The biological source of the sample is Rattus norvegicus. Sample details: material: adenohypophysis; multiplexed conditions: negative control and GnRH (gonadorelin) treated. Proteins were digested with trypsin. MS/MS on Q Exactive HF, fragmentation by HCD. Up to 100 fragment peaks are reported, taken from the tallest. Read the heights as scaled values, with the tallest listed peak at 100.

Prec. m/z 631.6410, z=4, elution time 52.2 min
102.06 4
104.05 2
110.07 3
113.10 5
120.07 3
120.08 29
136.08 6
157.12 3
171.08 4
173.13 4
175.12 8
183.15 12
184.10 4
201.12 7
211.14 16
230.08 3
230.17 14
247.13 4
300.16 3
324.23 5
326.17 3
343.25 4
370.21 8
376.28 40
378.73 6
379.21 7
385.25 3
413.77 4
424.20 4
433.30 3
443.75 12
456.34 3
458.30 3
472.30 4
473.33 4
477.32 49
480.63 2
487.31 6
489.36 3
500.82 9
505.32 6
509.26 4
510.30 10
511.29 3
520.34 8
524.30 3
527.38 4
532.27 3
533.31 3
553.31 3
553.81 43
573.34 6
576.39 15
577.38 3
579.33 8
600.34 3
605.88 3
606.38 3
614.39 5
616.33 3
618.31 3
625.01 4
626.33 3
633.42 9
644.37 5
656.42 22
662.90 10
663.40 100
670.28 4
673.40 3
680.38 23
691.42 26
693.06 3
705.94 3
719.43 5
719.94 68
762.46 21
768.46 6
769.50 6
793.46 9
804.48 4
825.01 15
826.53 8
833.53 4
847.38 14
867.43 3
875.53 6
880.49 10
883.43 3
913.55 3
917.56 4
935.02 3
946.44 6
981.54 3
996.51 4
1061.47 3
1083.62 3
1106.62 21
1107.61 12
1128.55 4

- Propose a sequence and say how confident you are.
  [TMT6plex]-K[TMT6plex]EGGLGPLN[Deamidated]IPLLADVTK[TMT6plex]
Estimated confidence: 95%
Runners-up: none

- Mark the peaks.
  102.06  imm E
230.17  whole tag
300.16  internal-LAD
324.23  internal-IPL
326.17  internal-PLN[Deamidated]
376.28  y1
472.30  b5^2
477.32  y2
500.82  b6^2
510.30  internal-PLLAD
576.39  y3
605.88  b8^2
606.38  b8^2+i
663.40  b9^2
673.40  y4-H2O
691.42  y4
719.94  b10^2
762.46  y5
768.46  b11^2
825.01  b12^2
875.53  y6

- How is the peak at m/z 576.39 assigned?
  The annotation at m/z 576.39 is y3, which stands for the last 3 residues (VTK), charge 1+.

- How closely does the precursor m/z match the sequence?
  The calculated m/z equals 631.6396; accordingly, the error equals +2.2 ppm.